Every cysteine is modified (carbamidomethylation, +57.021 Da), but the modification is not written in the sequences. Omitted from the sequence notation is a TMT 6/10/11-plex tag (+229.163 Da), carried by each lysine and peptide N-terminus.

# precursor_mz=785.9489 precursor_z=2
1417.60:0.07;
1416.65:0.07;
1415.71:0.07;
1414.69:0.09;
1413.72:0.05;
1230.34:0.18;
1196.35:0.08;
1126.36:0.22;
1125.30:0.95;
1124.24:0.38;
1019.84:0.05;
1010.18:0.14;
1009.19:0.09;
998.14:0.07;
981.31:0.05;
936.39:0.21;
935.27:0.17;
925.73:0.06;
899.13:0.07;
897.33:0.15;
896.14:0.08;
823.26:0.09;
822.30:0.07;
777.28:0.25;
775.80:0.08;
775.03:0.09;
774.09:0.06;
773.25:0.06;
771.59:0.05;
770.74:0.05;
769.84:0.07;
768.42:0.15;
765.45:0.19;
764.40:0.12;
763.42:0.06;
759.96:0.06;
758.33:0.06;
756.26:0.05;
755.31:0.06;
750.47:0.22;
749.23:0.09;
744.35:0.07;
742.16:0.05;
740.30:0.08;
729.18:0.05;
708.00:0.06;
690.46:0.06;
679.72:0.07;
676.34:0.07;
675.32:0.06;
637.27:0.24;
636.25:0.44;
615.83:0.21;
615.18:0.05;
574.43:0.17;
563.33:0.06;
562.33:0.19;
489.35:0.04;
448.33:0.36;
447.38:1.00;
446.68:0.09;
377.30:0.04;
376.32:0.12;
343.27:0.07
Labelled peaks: 376.32 y1, 377.30 y1 isotope, 447.38 y2, 448.33 y2 isotope, 562.33 y3, 563.33 y3 isotope, 636.25 b4, 637.27 b4 isotope, 675.32 y4, 749.23 b5, 822.30 y5, 935.27 y6, 1124.24 b8
Sequences that fit:
1. GAYDIFLN[+0.9840]AK (prob. 0.99)
Modified residues: deamidation on N8
Formula: C68[13C]8H117N13[15N]2O20
Explained intensity: 36%
Bonds covered: 6 of 9
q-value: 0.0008
Protein's organism: Homo sapiens
Measured neutral mass: 1569.883 Da

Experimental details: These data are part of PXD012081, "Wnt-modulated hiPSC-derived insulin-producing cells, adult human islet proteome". Origin (species): Homo sapiens. Sample conditions: run type: fraction series; material: hiPSC-derived pancreatic endocrine cells and adult pancreatic islets (mixed in TMT pool); extract: basic pH reversed-phase peptide fraction. Proteolysis was carried out with trypsin. Acquisition details: instrument Orbitrap Fusion, fragmentation CID. The fragment scans are low resolution (about ±0.5 m/z).